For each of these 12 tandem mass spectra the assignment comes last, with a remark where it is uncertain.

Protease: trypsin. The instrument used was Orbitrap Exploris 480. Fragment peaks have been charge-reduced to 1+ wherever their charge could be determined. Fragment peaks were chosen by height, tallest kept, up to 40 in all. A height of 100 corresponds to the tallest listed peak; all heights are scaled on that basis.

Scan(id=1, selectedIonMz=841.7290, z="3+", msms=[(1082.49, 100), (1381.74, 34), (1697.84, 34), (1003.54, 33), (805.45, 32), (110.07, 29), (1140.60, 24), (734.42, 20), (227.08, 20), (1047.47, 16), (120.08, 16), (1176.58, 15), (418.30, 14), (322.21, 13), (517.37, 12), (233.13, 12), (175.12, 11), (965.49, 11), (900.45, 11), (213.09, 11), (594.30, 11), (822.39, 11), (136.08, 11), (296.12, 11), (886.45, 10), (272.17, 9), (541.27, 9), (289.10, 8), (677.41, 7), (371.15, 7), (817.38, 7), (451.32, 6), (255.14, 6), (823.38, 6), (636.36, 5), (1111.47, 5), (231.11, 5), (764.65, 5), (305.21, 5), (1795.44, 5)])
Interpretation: (+304.21)-LVC(+57.02)GAC(+57.02)QTAFTEFEGM(+15.99)EPR, almost certain
Chemical formula: C101[13C]7H168N26[15N]2O35S3
Monoisotopic mass: 2522.1565 Da
Backbone bonds with an ion: 8 of 18
Measured neutral mass: 2522.165 Da
Order taken from the database: C3-G4, Q7-F10, T11-E17
Fragment matches: {"imm. F": 120.08, "y1": 175.12, "y2-NH3": 255.14, "y2": 272.17, "internal-C(+57.02)GA": 289.10, "cleaved tag": 305.21, "b1": 418.30, "b2": 517.37, "y5-CH4SO": 541.27, "b4": 734.42, "b5": 805.45, "y7-CH4SO": 817.38, "b6": 965.49, "y9-CH4SO": 1047.47, "y9": 1111.47, "b8-H2O": 1176.58}

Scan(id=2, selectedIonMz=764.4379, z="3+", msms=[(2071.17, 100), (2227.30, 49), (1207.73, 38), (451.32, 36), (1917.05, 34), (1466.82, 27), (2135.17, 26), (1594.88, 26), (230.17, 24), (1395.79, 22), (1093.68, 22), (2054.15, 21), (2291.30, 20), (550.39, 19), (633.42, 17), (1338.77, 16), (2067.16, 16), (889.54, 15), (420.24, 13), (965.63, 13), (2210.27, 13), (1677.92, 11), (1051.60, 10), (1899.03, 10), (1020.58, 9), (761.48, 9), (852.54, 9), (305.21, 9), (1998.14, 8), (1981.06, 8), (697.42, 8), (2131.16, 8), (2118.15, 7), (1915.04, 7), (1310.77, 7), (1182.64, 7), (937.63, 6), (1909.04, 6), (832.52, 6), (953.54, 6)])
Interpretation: (+304.21)-DK(+304.21)LQNMGAQM(+15.99)VK(+304.21), almost certain
Chemical formula: C80[13C]21H174N20[15N]6O28S2
Monoisotopic mass: 2290.2959 Da
Backbone bonds with an ion: 11 of 11
Measured neutral mass: 2290.292 Da
Order taken from the database: none
Fragment matches: {"cleaved tag": 305.21, "b1": 420.24, "y1": 451.32, "y2": 550.39, "y3-CH4SO": 633.42, "y3": 697.42, "y4-CH4SO": 761.48, "y5-CH4SO": 832.52, "b2": 852.54, "y6-CH4SO": 889.54, "a3": 937.63, "y6": 953.54, "b3": 965.63, "y7-CH4SO": 1020.58, "b4": 1093.68, "b5": 1207.73, "a6": 1310.77, "b6": 1338.77, "b7": 1395.79, "b8": 1466.82, "b9": 1594.88, "b10-CH4SO": 1677.92, "prec": 2291.30}

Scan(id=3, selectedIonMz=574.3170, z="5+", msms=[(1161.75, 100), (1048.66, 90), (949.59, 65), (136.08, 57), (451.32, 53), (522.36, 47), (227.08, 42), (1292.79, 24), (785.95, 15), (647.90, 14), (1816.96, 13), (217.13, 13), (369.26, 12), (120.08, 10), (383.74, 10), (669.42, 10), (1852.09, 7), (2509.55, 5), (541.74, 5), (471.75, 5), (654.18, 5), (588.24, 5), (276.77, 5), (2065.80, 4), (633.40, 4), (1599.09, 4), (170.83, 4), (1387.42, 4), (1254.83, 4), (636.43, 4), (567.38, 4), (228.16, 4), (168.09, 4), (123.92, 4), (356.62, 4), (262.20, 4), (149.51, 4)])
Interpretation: (+304.21)-K(+304.21)PDVIMYGGMDATGGPFAK(+304.21), almost certain
Chemical formula: C111[13C]21H210N24[15N]6O35S2
Monoisotopic mass: 2866.5543 Da
Backbone bonds with an ion: 9 of 18
Measured neutral mass: 2866.549 Da
Order taken from the database: P2-D3, Y7-G15
Fragment matches: {"imm. F": 120.08, "imm. Y": 136.08, "b1++": 369.26, "y4++": 383.74, "y1": 451.32, "y2": 522.36, "y3": 669.42, "b3": 949.59, "b4": 1048.66, "b5": 1161.75, "b6": 1292.79}

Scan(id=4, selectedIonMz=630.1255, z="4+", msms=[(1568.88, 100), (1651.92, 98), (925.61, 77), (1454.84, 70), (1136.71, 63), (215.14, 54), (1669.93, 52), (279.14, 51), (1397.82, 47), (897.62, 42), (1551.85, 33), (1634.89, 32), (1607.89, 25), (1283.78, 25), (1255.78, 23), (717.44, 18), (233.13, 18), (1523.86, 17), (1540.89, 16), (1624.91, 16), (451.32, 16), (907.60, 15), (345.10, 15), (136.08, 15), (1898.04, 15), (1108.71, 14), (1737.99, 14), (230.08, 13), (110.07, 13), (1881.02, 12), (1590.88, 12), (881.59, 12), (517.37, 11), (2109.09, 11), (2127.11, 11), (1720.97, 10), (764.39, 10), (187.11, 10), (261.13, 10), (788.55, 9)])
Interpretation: (+304.21)-AILDYPQVDSDLK(+304.21)K(+304.21), about even
Measured neutral mass: 2516.473 Da
Fragment matches: {"imm. Y": 136.08, "y1": 451.32, "b4": 717.44, "b12": 1634.89, "y11-H2O": 1898.04}

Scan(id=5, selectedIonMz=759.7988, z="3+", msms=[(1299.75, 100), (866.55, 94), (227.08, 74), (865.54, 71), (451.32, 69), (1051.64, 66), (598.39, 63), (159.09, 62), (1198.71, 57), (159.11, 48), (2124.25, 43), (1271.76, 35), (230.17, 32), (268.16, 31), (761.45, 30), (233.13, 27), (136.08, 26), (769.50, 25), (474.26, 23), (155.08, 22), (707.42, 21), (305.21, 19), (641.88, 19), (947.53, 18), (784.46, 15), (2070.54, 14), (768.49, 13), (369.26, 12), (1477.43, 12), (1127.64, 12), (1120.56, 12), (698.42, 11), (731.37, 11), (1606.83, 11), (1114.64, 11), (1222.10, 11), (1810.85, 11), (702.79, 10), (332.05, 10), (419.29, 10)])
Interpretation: (+304.21)-K(+304.21)GAGEFTLPGLFK(+304.21), almost certain
Chemical formula: C89[13C]21H176N18[15N]6O26
Monoisotopic mass: 2276.3714 Da
Backbone bonds with an ion: 8 of 12
Measured neutral mass: 2276.375 Da
Order taken from the database: G2-E5, G10-L11
Fragment matches: {"internal-LPG": 268.16, "cleaved tag": 305.21, "b1++": 369.26, "y1": 451.32, "y2": 598.39, "y4": 768.49, "y5": 865.54, "b5": 1051.64, "b6": 1198.71, "a7": 1271.76, "b7": 1299.75}

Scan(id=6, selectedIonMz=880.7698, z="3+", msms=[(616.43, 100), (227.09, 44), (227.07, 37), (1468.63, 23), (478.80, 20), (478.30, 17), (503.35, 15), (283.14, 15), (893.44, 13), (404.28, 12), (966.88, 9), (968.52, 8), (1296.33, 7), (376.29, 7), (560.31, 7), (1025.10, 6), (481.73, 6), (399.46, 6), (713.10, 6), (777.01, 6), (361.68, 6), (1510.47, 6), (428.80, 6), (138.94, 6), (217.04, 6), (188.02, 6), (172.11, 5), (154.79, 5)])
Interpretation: (+304.21)-VVLPGQGAMPDC(+57.02)M(+15.99)AAFDQSGLR, less likely or (+304.21)-VVLPGQGAM(+15.99)PDC(+57.02)MAAFDQSGLR, less likely
Measured neutral mass: 2639.288 Da
Fragment matches under the best match: {"internal-PGQ": 283.14, "a1": 376.29, "b1": 404.28, "b2": 503.35, "y5": 560.31, "b3": 616.43, "y8": 893.44}

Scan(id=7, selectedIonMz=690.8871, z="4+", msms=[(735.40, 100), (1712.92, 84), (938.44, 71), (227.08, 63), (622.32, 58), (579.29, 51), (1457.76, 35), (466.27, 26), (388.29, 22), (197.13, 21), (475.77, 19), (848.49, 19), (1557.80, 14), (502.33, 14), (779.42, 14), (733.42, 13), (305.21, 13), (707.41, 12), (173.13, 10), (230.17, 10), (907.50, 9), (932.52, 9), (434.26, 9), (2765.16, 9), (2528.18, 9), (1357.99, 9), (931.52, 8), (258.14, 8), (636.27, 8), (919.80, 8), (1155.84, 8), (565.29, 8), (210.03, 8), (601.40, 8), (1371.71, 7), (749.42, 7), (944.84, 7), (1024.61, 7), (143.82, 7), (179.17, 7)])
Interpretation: (+304.21)-EMGILTVGVVSK(+304.21)PFDFEGAR, highly likely
Chemical formula: C113[13C]14H204N26[15N]4O35S
Monoisotopic mass: 2759.5177 Da
Backbone bonds with an ion: 9 of 19
Measured neutral mass: 2759.519 Da
Order taken from the database: T6-V7, G8-V10, S11-K12, P13-D15, F16-R20
Fragment matches: {"internal-TVG": 258.14, "cleaved tag": 305.21, "b1": 434.26, "b2": 565.29, "y5": 579.29, "b3": 622.32, "internal-PFDFE": 636.27, "a4": 707.41, "b4": 735.40, "b5": 848.49, "b6-H2O": 931.52, "b6-H2O isotope": 932.52, "y8": 938.44, "y10": 1457.76, "y13": 1712.92}

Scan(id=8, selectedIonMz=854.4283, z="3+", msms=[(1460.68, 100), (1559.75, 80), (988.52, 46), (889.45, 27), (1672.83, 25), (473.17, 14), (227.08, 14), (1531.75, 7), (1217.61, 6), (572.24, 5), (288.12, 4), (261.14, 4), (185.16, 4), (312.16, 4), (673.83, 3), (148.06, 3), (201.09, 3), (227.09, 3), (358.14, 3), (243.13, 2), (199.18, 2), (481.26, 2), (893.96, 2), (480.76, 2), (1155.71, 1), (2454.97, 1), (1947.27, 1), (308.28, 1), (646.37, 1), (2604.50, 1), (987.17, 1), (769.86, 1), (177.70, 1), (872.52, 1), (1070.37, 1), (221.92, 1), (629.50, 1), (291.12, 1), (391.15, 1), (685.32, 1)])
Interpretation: (+304.21)-GFHQDVPMEDVIIESAEVIE, highly likely
Chemical formula: C107[13C]7H178N24[15N]2O38S
Monoisotopic mass: 2560.2692 Da
Backbone bonds with an ion: 8 of 19
Measured neutral mass: 2560.263 Da
Order taken from the database: G1-H3, Q4-D5, P7-D10, I13-V18
Fragment matches: {"y1": 148.06, "internal-AE": 201.09, "y2-H2O": 243.13, "y2": 261.14, "internal-ESA": 288.12, "internal-DVP": 312.16, "internal-PME": 358.14, "internal-PMED": 473.17, "internal-PMEDV": 572.24, "b3": 646.37, "internal-PMEDVI": 685.32, "b5": 889.45, "b6": 988.52, "b10": 1460.68, "a11": 1531.75, "b11": 1559.75, "b12": 1672.83}

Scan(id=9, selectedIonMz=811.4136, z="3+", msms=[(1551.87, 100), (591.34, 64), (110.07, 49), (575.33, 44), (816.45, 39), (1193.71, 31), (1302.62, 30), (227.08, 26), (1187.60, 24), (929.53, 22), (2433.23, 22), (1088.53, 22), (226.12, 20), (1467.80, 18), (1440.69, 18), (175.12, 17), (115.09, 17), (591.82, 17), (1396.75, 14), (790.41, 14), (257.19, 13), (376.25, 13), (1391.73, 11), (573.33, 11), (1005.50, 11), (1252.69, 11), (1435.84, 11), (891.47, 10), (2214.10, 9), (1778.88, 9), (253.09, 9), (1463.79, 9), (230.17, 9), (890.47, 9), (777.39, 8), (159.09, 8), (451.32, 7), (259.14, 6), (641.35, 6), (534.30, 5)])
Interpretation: (+304.21)-ASQPQLHDVM(+15.99)DISDWITR, almost certain
Chemical formula: C99[13C]7H167N27[15N]2O34S
Monoisotopic mass: 2431.2126 Da
Backbone bonds with an ion: 9 of 17
Measured neutral mass: 2431.219 Da
Order taken from the database: S2-Q3, P4-Q5, H7-M10, S13-D14, W15-T17
Fragment matches: {"imm. H": 110.07, "imm. W": 159.09, "y1": 175.12, "y2-NH3": 259.14, "b1": 376.25, "b3-H2O": 573.33, "y4": 575.33, "b3": 591.34, "y6": 777.39, "b5": 816.45, "y7": 890.47, "b6": 929.53, "y8": 1005.50, "y9-CH4SO": 1088.53, "y10-CH4SO": 1187.60, "y11-CH4SO": 1302.62}

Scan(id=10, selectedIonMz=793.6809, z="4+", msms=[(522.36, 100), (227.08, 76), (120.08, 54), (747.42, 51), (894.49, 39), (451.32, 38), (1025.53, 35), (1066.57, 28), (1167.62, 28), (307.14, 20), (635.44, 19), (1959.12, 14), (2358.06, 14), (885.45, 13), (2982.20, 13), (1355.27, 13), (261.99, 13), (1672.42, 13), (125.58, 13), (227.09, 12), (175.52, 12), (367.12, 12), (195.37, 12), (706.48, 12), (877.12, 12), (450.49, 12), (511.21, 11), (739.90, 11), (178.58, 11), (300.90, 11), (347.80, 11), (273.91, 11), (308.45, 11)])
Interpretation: (+304.21)-DLVDFMISGPVM(+15.99)VQALEGENAIAK(+304.21), highly likely
Chemical formula: C128[13C]14H233N29[15N]4O43S2
Monoisotopic mass: 3170.6853 Da
Backbone bonds with an ion: 7 of 23
Measured neutral mass: 3170.694 Da
Order taken from the database: D1-D4, I7-N20
Fragment matches: {"imm. F": 120.08, "y1": 451.32, "y2": 522.36, "y3": 635.44, "y4": 706.48, "b4": 747.42, "b5": 894.49, "b6": 1025.53}

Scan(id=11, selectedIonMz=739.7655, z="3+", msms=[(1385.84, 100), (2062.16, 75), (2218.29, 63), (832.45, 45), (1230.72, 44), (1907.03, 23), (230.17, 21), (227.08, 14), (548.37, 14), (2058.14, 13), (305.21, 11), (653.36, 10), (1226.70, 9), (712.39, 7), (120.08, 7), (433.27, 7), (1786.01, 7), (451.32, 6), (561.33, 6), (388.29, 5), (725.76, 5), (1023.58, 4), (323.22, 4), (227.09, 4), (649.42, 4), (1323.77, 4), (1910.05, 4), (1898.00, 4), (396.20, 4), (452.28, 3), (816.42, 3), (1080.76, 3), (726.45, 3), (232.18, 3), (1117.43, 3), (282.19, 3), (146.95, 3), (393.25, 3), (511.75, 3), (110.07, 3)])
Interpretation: (+304.21)-QQVGDPLRQEITPK(+304.21), highly likely
Chemical formula: C85[13C]14H167N23[15N]4O29
Monoisotopic mass: 2216.2774 Da
Backbone bonds with an ion: 6 of 13
Measured neutral mass: 2216.275 Da
Order taken from the database: V3-D5, P6-I11
Fragment matches: {"cleaved tag": 305.21, "b1": 433.27, "y1": 451.32, "y2": 548.37, "b2": 561.33, "y3": 649.42, "b5": 832.45, "y9": 1385.84}

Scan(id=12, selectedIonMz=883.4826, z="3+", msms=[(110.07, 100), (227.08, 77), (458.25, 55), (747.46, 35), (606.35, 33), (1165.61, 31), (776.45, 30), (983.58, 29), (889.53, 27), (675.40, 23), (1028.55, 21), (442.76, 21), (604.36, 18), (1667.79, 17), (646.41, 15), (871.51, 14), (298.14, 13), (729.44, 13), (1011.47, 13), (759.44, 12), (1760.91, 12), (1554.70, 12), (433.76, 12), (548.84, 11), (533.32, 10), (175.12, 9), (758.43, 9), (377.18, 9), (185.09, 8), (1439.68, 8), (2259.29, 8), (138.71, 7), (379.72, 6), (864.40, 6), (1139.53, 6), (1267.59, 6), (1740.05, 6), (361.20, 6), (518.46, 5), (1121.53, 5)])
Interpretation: (+304.21)-EGLATLPSPEAIHQLLTDWRP, highly likely
Chemical formula: C114[13C]7H191N29[15N]2O35
Monoisotopic mass: 2647.4294 Da
Backbone bonds with an ion: 7 of 20
Measured neutral mass: 2647.426 Da
Order taken from the database: E1-L3, P7-I12, Q14-D18, W19-P21
Fragment matches: {"imm. H": 110.07, "internal-PS": 185.09, "internal-PEA": 298.14, "y3": 458.25, "b3": 604.36, "b4": 675.40, "b5-H2O": 758.43, "b5": 776.45, "b6-H2O": 871.51, "b6": 889.53, "y8": 1028.55, "y9": 1165.61}